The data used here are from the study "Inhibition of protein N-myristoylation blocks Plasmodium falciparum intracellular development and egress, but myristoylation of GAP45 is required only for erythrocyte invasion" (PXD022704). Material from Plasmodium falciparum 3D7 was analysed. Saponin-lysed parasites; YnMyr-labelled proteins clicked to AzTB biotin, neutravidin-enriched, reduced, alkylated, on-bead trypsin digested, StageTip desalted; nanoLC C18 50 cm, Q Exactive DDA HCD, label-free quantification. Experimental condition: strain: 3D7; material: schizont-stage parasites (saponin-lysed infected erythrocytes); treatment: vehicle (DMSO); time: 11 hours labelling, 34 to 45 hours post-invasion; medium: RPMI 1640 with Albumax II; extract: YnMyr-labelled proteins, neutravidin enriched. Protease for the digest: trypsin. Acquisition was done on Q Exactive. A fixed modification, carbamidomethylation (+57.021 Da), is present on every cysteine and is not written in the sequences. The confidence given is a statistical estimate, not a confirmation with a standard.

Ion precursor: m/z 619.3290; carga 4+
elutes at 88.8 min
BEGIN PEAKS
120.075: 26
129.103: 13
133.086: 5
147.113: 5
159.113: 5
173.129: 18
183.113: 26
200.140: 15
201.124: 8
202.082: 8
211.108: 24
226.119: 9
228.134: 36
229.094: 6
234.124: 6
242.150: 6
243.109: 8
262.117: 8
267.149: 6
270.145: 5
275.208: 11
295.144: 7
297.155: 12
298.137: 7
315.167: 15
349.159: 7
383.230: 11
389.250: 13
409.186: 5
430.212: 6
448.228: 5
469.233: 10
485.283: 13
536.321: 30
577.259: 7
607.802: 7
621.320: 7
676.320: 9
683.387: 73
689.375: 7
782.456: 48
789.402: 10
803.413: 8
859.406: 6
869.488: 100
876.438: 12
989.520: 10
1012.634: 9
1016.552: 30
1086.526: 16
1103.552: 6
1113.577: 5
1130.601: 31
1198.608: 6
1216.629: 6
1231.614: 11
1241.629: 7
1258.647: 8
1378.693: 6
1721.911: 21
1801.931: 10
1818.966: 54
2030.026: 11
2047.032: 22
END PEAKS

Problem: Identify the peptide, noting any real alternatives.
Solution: LNSLNNPHNVLQNFSVFFNKK, confident, 99%

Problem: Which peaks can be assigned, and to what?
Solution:
147.113	y1+
275.208	y2+
389.250	y3+
536.321	y4+
683.387	y5+
782.456	y6+
869.488	y7+
1016.552	y8+
1130.601	y9+
1258.647	y10+
1721.911	y14+
1818.966	y15+
2047.032	y17+
228.134	b2+
315.167	b3+
1103.552	b10+
1216.629	b11+
803.413	b14++
129.103	y1-H2O+
1113.577	y9-NH3+
1241.629	y10-NH3+
621.320	y10-NH3++
1801.931	y15-NH3+
2030.026	y17-NH3+
211.108	b2-NH3+
297.155	b3-H2O+
298.137	b3-NH3+
1086.526	b10-NH3+
200.140	a2+
173.129	SL-CO internal
183.113	SL-H2O internal
201.124	SL internal
202.082	NS internal
229.094	NN internal
234.124	NF-CO internal
242.150	LQ internal
243.109	QN internal
262.117	NF internal
267.149	FF-CO internal
295.144	FF internal
349.159	NPH internal
409.186	FFN internal
448.228	PHNV internal
689.375	PHNVLQ internal

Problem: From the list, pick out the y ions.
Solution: y1, y2, y3, y4, y5, y6, y7, y8, y9, y10, y14, y15 and y17.